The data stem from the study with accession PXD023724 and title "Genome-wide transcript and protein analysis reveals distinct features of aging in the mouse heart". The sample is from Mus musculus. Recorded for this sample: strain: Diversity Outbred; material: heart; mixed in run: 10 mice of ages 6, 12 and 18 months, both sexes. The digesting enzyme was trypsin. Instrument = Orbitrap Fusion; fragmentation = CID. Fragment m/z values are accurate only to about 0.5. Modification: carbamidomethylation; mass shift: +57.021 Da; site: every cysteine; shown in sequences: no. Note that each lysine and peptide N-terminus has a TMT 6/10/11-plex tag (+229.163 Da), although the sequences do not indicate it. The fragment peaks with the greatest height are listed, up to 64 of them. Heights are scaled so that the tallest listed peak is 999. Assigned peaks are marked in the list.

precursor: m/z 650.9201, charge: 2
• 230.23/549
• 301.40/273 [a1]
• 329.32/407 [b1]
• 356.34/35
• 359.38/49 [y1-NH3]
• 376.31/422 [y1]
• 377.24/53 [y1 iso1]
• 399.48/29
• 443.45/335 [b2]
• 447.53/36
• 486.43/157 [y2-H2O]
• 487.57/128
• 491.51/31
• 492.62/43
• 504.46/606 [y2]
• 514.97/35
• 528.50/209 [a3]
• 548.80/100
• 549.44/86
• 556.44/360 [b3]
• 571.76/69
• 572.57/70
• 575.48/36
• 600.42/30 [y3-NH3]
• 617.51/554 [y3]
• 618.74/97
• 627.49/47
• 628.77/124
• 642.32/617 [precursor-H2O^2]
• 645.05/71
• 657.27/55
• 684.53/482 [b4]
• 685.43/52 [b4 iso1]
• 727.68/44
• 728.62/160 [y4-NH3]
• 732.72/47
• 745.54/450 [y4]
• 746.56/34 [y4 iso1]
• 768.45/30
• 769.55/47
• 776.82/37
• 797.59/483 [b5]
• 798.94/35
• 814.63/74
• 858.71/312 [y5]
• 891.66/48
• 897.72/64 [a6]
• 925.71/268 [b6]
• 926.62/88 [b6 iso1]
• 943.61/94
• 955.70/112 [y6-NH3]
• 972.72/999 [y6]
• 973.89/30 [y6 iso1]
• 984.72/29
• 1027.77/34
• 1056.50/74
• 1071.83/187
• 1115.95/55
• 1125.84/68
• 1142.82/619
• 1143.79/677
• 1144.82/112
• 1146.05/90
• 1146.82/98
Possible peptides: {"VNLQIQK": "99%"}
Modifications: only the fixed ones; Molecular formula: C53[13C]8H107N13[15N]2O15; Monoisotopic mass: 1299.8280 Da; Explained intensity: 65%; Backbone bonds with an ion: 6 of 6; From protein: CDGSH iron-sulfur domain-containing protein 1 (Cisd1, Q91WS0); Specificity: one end was not made by the enzyme